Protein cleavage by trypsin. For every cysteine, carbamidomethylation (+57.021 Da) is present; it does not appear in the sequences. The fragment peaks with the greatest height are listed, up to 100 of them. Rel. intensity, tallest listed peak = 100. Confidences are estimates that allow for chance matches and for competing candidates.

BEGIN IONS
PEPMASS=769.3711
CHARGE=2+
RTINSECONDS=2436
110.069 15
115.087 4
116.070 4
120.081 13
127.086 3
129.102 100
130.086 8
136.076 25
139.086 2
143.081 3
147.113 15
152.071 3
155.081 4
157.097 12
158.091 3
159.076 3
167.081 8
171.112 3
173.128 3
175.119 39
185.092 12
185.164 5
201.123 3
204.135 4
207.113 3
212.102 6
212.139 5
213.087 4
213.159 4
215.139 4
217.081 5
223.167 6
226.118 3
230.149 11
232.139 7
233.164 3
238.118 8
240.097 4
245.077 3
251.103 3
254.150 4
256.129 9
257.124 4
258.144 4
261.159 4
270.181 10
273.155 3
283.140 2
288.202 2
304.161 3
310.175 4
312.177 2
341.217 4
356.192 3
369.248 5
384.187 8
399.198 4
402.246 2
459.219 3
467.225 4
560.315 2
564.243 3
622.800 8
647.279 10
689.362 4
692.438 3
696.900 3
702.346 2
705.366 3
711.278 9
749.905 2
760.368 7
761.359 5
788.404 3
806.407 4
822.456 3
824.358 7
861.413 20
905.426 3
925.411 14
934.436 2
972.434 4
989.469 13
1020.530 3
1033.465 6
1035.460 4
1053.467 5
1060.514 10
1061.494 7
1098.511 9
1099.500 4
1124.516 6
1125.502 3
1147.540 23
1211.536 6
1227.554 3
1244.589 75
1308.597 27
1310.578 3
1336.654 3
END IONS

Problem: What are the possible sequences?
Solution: TKPSAQTIM(+15.99)EMER - 95%

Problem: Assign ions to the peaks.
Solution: 158.09 = y_1-NH3, 175.12 = y_1, 212.14 = b_2-H2O, 230.15 = b_2, 304.16 = y_2, 310.18 = b_3-NH3, 564.24 = y_4, 647.28 = y_5-CH4SO, 711.28 = y_5, 760.37 = precursor-H2O 2+, 824.36 = y_6, 861.41 = y_7-CH4SO, 925.41 = y_7, 989.47 = y_8-CH4SO, 1035.46 = y_8-H2O, 1053.47 = y_8, 1060.51 = y_9-CH4SO, 1147.54 = y_10-CH4SO, 1211.54 = y_10, 1244.59 = y_11-CH4SO, 1308.60 = y_11